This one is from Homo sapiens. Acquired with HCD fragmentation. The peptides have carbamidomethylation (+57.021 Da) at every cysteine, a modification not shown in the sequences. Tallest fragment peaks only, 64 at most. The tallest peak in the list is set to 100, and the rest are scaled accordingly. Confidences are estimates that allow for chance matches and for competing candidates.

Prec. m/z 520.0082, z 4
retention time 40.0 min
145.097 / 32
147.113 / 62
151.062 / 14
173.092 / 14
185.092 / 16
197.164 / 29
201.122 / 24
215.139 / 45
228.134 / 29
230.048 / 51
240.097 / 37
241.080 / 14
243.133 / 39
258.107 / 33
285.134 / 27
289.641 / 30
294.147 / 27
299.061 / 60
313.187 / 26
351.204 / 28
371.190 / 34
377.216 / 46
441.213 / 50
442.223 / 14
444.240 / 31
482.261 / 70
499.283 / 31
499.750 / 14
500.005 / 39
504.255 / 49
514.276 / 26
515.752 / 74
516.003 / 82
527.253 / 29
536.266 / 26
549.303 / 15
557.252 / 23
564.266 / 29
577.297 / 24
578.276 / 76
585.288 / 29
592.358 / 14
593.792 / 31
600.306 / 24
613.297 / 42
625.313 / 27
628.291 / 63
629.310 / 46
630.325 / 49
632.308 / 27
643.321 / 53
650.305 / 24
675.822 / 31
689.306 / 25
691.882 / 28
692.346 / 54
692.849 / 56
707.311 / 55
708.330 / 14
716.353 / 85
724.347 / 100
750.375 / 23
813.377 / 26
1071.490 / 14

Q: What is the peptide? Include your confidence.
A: KLEQMPSKEDAIEHFM[Oxidation]K [confident, 99%]

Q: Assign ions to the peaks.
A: y1 (147.113); y4++ (289.641); y2 (294.147); int PSK (313.187); int LEQ (371.190); y3-CH4SO (377.216); y3 (441.213); b4-NH3 (482.261); b4 (499.283); y4-CH4SO (514.276); p-NH3++++ (515.752); p-NH3++++ isotope (516.003); int PSKED (557.252); y4 (578.276); b10++ (593.792); y10-CH4SO++ (600.306); b5-NH3 (613.297); int PSKEDA (628.291); b11++ (629.310); b5 (630.325); y10++ (632.308); y5-CH4SO (643.321); y16+++ (650.305); y11++ (675.822); y5-H2O (689.306); y12-CH4SO++ (692.346); y12-CH4SO++ isotope (692.849); y5 (707.311); y12++ (724.347); b13++ (750.375)

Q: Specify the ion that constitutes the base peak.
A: m/z 724.347 is identified as y12++, representing the last 12 residues (PSKEDAIEHFMK), charge 2+.

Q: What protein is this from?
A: Poly [ADP-ribose] polymerase 1 (PARP1, P09874), residues 600 to 616.

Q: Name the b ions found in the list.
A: b4, b5, b10, b11 and b13.